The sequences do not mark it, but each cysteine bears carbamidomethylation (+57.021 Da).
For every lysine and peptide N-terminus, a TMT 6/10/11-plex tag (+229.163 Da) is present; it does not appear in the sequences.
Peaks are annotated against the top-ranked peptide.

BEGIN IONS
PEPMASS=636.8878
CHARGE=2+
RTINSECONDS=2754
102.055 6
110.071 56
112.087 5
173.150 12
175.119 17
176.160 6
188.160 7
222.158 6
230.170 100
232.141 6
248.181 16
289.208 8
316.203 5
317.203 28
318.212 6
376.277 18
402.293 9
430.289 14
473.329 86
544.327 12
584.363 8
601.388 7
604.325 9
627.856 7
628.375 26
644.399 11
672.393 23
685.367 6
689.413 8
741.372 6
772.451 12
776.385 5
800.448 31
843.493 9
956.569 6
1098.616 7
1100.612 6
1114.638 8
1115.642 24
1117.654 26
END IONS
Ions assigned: 376.277 -> y1 +K, 473.329 -> y2 +P, 601.388 -> y3 +Q, 843.493 -> y5 +NQ, 956.569 -> y6 +L, 317.203 -> b1 +S, 430.289 -> b2 +L, 544.327 -> b3 +N, 672.393 -> b4 +Q, 800.448 -> b5 +Q, 584.363 -> y3-17, 289.208 -> a1, 402.293 -> a2, 644.399 -> a4, 772.451 -> a5, 628.375 -> precursor-17(2+), 230.170 -> tag ion
Interpretation: SLNQQPK - 0.99
PTMs: only the fixed ones
Elemental formula: C50[13C]8H99N13[15N]2O16
Error: +0.6 ppm
Species: Bos taurus
Precursor neutral mass: 1271.761 Da
Order not shown by the fragments: none

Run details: Sampled organism(s): Bos taurus. The sample: material: serum; time: 12-24 h after calving; mixed groups: retained placenta and physiologic puerperium samples plus pooled internal standard. Proteins were subjected to digestion with trypsin. For these measurements the instrument was Q Exactive.